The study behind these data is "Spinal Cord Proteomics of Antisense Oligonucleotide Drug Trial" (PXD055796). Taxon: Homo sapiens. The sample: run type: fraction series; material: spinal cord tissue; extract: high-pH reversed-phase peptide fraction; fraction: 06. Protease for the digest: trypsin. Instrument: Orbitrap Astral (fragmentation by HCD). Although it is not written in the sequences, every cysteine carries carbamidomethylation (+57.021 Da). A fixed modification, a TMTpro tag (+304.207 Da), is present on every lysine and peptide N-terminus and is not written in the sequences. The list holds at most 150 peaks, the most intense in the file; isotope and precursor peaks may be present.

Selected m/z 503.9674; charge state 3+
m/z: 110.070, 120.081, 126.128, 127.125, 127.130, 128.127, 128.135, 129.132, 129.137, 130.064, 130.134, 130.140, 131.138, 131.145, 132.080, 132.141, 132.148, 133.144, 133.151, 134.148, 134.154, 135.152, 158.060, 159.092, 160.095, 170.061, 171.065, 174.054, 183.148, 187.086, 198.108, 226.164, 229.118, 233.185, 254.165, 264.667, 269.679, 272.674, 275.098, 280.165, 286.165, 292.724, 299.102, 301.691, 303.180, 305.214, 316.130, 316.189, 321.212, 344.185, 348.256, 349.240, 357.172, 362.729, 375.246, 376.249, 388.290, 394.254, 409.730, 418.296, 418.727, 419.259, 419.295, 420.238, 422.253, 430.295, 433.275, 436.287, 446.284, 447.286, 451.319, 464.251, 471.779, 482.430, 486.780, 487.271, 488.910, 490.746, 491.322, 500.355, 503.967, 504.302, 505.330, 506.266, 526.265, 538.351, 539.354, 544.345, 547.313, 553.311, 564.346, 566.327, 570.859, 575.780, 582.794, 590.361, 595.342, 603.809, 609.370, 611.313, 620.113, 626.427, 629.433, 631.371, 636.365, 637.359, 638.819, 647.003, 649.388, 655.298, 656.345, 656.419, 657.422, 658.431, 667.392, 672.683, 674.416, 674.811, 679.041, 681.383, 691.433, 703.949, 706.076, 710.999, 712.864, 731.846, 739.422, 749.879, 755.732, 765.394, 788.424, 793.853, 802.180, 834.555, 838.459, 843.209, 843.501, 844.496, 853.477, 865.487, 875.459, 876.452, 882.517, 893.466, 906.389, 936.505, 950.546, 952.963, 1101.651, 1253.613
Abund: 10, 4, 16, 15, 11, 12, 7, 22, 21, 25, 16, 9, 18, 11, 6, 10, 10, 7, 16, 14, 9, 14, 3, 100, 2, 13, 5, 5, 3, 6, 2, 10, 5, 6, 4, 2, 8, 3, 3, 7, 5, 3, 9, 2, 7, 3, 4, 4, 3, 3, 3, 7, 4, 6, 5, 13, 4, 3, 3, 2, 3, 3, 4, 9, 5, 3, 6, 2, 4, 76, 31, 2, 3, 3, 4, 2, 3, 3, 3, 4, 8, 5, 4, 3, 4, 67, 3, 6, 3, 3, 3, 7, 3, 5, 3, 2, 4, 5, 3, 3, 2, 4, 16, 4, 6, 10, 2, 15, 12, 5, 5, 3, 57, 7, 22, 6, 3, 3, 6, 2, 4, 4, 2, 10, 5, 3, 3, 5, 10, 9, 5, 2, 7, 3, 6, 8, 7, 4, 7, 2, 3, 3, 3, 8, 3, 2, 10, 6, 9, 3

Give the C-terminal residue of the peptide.
Lysine (K).

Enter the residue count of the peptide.
8 residues.

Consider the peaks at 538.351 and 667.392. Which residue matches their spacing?
Here the gap is 129.041, a match for glutamate (E) with its residue mass of 129.043.

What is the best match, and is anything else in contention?
AAPLWESK (confidence 0.99)

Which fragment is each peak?
159.092 imm(W), 447.286 b2+, 538.351 y2+, 657.422 b4+, 451.319 y1+, 129.132 reporter ion, 667.392 y3+, 129.137 reporter ion, 131.138 reporter ion, 130.134 reporter ion, 629.433 a4+, 133.151 reporter ion, 126.128 reporter ion, 127.125 reporter ion, 135.152 reporter ion, 134.148 reporter ion, 376.249 b1+, 649.388 y3-H2O+, 128.127 reporter ion, 127.130 reporter ion, 131.145 reporter ion, 132.148 reporter ion, 132.141 reporter ion, 226.164 y1++, 130.140 reporter ion, 134.154 reporter ion, 269.679 y2++, 503.967 prec+++, 128.135 reporter ion, 133.144 reporter ion, 853.477 y4+, 843.501 b5+, 658.431 b4+ isotope, 544.345 b3+, 504.302 prec+++ isotope, 316.130 int(WE), 526.265 int(PLWE), 419.295 a2+, 539.354 y2+ isotope, 348.256 a1+, 418.727 y4-NH3++, 305.214 whole tag, 160.095 imm(W) isotope

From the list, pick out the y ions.
y1, y2, y3 and y4.

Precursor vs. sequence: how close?
With a calculated m/z of 503.9689, the error comes to -2.9 ppm.

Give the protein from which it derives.
5'-AMP-activated protein kinase subunit gamma-2 (PRKAG2, Q9UGJ0), residues 303 to 310.

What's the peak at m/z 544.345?
Ion b3+ is the peak at m/z 544.345: the first 3 residues (AAP), charge 1+.